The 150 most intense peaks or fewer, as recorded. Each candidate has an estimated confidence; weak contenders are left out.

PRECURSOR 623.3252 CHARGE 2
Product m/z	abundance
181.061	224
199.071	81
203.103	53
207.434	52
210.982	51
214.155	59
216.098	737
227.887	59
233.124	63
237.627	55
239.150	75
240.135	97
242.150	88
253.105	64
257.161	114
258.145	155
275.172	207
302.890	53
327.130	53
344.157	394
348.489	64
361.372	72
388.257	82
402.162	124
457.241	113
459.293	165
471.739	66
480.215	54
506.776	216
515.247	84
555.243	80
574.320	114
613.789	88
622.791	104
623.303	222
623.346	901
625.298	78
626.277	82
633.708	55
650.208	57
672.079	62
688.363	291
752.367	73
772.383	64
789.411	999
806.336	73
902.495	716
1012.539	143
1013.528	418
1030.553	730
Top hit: SQQLTNDAIQK - 0.99
Mods: none; Molecular formula: C51H88N16O20; Precursor mass error: -0.2 ppm; Bond coverage: 8 of 10
Explained peaks:
- 789.411: y7
- 216.098: b2
- 1030.553: y9
- 902.495: y8
- 1013.528: y9-NH3
- 344.157: b3
- 688.363: y6
- 506.776: y9-H2O²⁺
- 275.172: y2
- 459.293: y4
- 258.145: y2-NH3
- 1012.539: y9-H2O
- 402.162: internal-TNDA
- 257.161: y2-H2O
- 574.320: y5
- 457.241: b4
- 242.150: internal-QL
- 388.257: y3
- 199.071: b2-NH3
- 772.383: y7-NH3
- 214.155: internal-QL-CO
- 327.130: b3-NH3

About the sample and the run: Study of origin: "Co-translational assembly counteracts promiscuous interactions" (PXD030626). Sample: Saccharomyces cerevisiae. Sample conditions: material: affinity pull-down eluate. The proteins were cleaved with trypsin. Source instrument: Orbitrap Fusion Lumos. The peak lists were processed by MaxQuant, which moves fragments of known charge to their 1+ m/z.